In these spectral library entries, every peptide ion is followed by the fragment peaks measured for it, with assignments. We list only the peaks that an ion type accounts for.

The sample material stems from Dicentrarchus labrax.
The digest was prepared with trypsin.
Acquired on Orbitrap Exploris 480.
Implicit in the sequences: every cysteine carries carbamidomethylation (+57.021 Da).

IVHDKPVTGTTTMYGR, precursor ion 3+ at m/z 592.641
136.076	9	immonium Y
159.076	12	internal-TG
175.122	14	y1
185.165	100	a2
201.124	13	internal-VT
213.160	22	b2
232.141	12	y2
237.135	14	internal-VH
253.093	60	internal-HD
350.219	26	b3
381.187	26	internal-HDK
395.201	41	y3
465.248	14	b4
521.924	25	y14^3
526.244	56	y4
627.292	86	y5
656.340	13	y12^2
728.339	72	y6
773.376	11	y14-H2O^2
782.383	40	y14^2
789.466	10	b7
829.385	28	y7
886.409	75	y8
969.448	11	y9-H2O
987.457	60	y9
1183.578	61	y11
Estimated confidence: almost certain, 99%

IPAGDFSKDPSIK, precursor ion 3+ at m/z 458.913
120.081	28	immonium F
129.102	100	y1-H2O
130.086	34	y1-NH3
147.113	55	y1
183.149	10	a2
226.119	8	internal-PAG
260.197	16	y2
341.145	17	internal-PAGD
421.219	43	y12^3
426.270	6	y4-H2O
444.282	79	y4
461.261	7	y8^2
547.280	15	y10^2
559.311	10	y5
582.798	23	y11^2
631.328	25	y12^2
687.405	7	y6
774.440	12	y7
1093.548	11	y10
1164.589	7	y11
Estimated confidence: almost certain, 99%